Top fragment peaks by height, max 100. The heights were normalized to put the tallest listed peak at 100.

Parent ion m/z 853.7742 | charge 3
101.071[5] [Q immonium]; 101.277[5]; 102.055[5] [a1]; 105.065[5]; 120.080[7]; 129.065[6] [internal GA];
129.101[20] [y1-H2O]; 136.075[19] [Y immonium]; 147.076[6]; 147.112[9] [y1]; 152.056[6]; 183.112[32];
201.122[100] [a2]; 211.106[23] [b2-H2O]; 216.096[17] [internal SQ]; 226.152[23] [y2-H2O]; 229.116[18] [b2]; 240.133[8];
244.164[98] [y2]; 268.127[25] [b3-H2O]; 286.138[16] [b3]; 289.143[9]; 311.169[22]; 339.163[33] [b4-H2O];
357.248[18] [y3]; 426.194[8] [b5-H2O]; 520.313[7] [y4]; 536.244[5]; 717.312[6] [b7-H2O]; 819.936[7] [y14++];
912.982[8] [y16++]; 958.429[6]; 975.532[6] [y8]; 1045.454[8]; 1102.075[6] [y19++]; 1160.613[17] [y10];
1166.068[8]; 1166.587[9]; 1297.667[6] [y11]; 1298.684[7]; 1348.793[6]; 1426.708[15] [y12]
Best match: EVGASQYSVLVEHNAELNVYLPK (99%)
Calculated mass: 2558.3017 Da
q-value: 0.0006
Protein's organism: Vibrio cholerae
Precursor neutral mass: 2558.301 Da

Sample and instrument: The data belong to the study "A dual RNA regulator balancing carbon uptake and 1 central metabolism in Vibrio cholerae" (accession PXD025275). Sample: Vibrio cholerae O1 biovar El Tor str. N16961. Anti-FLAG co-immunoprecipitation from mid-log LB cultures; SP3 cleanup, reduction, alkylation, trypsin digestion; nanoLC on Acclaim PepMap C18 (50 cm) coupled to Q Exactive Plus; Proteome Discoverer SequestHT search. Recorded for this sample: material: cell lysate immunoprecipitate; genotype: wild type with SPA-tagged vcdP over-expression plasmid; treatment: anti-FLAG pull-down; medium: LB; time: mid-log phase. The protease here was trypsin. The spectra come from Q Exactive Plus, and fragmentation was by HCD.